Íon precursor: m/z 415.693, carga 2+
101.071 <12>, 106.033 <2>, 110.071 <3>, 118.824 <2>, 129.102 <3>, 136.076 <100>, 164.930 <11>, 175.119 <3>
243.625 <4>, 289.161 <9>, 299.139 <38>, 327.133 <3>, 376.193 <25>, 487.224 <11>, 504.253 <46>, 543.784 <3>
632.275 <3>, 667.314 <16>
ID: YYQSGGR - 0.99
Formula: C36H51N11O12
Backbone bonds with an ion: 5 of 6
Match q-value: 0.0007
Observed mass: 829.371 Da
Order not fixed by the main ion series: none
Matched peaks:
101.071: immonium Q
136.076: immonium Y
175.119: y1
243.625: y5-H2O^2+
289.161: y3
299.139: a2
327.133: b2
376.193: y4
487.224: y5-NH3
504.253: y5
667.314: y6

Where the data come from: Sample: Mus musculus. Recorded for this sample: material: brain. The peptides come from proteins digested with trypsin. Acquisition instrument: Q Exactive.